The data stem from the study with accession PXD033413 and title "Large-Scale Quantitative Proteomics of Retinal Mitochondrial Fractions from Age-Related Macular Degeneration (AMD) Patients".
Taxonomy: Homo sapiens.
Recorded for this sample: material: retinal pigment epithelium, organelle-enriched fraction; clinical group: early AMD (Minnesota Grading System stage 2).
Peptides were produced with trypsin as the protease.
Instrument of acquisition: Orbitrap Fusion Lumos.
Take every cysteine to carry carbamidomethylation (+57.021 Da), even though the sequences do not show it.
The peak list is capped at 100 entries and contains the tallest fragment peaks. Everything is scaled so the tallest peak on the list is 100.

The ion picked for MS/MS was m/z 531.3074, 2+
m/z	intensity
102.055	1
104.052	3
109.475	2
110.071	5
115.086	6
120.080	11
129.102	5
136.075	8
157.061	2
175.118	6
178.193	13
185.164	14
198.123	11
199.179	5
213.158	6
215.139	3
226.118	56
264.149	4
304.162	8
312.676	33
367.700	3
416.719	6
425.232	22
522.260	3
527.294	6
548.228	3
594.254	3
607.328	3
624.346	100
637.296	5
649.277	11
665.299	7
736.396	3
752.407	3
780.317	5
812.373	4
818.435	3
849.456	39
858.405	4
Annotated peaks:
y6 624.346
internal-PQ 226.118
y8 849.456
y6(2+) 312.676
y8(2+) 425.232
a2 185.164
internal-PQ-CO 198.123
y6-NH3(2+) 304.162
y5 527.294
y1 175.118
b2 213.158
y8-NH3(2+) 416.719
y5(2+) 264.149
y7-H2O(2+) 367.700
y7 752.407
y6-NH3 607.328
Possible identities: {"VLPQPPGTPR": "99%"}
Modified residues: none
Precursor error: -2.5 ppm
Backbone bonds with an ion: 5 of 9
From protein: Cyclic nucleotide-gated channel beta-1 (CNGB1, Q14028)
Protein positions: 8-17
Stretches of unproven order: V1-L2, P6-P9
Likely also present: GGHINDAFMTEDER, charge 3, m/z 531.23; its peaks: y4 548.228, y5 649.277, b7 665.299, y6 780.317, b8 812.373